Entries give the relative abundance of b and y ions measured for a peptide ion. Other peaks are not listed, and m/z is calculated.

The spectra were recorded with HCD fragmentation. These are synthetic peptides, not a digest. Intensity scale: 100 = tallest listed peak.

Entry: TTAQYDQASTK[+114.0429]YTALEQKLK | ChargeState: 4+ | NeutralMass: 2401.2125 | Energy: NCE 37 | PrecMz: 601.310
MZ | I | label
130.102 | 9 | y3^3+
147.113 | 58 | y1
203.103 | 86 | b2
260.197 | 42 | y2
379.742 | 9 | y6^2+
388.292 | 43 | y3
402.198 | 33 | b4
465.785 | 7 | y8^2+
516.350 | 57 | y4
547.316 | 10 | y9^2+
565.262 | 15 | b5
645.393 | 91 | y5
668.385 | 21 | y10^2+
680.289 | 8 | b6
718.909 | 17 | y11^2+
758.477 | 73 | y6
762.425 | 29 | y12^2+
797.944 | 21 | y13^2+
829.514 | 74 | y7
930.562 | 100 | y8
1001.018 | 14 | y16^2+
1093.625 | 77 | y9
1335.763 | 15 | y10
1523.843 | 11 | y12
//

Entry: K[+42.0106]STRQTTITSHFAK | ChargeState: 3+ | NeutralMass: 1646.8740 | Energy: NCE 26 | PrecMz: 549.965
MZ | I | label
147.113 | 23 | y1
218.150 | 68 | y2
258.145 | 8 | b2
322.180 | 13 | b5^2+
345.682 | 16 | y6^2+
365.218 | 8 | y3
372.704 | 22 | b6^2+
402.224 | 13 | y7^2+
423.227 | 35 | b7^2+
452.748 | 8 | y8^2+
479.769 | 4 | b8^2+
502.277 | 10 | y4
503.272 | 4 | y9^2+
530.293 | 13 | b9^2+
589.309 | 28 | y5
642.339 | 10 | b11^2+
643.352 | 10 | b5
645.352 | 3 | y11^2+
690.357 | 100 | y6
695.875 | 25 | y12^2+
739.392 | 41 | y13^2+
744.400 | 15 | b6
751.392 | 20 | b13^2+
803.441 | 47 | y7
845.448 | 36 | b7
904.489 | 20 | y8
958.532 | 9 | b8
//

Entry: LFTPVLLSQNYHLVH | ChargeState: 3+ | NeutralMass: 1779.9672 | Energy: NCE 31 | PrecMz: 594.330
MZ | I | label
156.077 | 82 | y1
255.145 | 20 | y2
261.160 | 100 | b2
334.679 | 3 | y5^2+
362.207 | 32 | b3
368.229 | 14 | y3
391.701 | 3 | y6^2+
455.730 | 3 | y7^2+
499.246 | 28 | y8^2+
505.288 | 22 | y4
555.788 | 31 | y9^2+
558.329 | 2 | b5
612.330 | 56 | y10^2+
661.864 | 21 | y11^2+
668.352 | 10 | y5
671.413 | 1 | b6
710.391 | 72 | y12^2+
760.915 | 29 | y13^2+
782.394 | 15 | y6
834.449 | 2 | y14^2+
871.529 | 5 | b8
910.453 | 12 | y7
997.485 | 45 | y8
1110.569 | 27 | y9
1223.653 | 19 | y10
1322.722 | 3 | y11
1419.774 | 1 | y12
//